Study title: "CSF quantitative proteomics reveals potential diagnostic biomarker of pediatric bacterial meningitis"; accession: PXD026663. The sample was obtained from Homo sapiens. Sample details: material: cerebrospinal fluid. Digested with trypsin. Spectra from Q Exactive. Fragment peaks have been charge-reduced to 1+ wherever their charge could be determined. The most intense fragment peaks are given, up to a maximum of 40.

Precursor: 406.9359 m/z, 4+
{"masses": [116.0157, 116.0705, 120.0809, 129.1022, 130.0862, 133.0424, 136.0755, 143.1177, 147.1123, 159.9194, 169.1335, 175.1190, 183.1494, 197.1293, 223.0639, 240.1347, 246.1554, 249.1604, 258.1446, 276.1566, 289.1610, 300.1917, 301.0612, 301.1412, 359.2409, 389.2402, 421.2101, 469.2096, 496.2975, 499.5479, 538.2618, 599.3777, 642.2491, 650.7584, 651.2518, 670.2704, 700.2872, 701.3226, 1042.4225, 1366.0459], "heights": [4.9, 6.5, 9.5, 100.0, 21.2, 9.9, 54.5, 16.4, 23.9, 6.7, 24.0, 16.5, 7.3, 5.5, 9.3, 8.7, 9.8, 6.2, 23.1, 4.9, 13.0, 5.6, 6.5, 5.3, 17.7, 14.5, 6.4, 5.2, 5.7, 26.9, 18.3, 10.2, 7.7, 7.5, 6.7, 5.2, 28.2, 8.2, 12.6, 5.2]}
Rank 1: KPVEEYANC[Carbamidomethyl]HLAR plus a calcium ion in place of two protons (+37.947 Da), site not determined
Confidence in the match: 90%
Alternatives: n/a
Taxon: Homo sapiens | Precursor neutral mass: 1623.714 Da
Labelled peaks:
- imm. C(cam), 133.0424
- imm. Y, 136.0755
- y1+, 175.1190
- y2+, 246.1554
- y3+, 359.2409
- y7++, 421.2101
- y4+, 496.2975
- y12+++, 499.5479
- y10-NH3++, 642.2491
- y10++, 650.7584
- y11++, 700.2872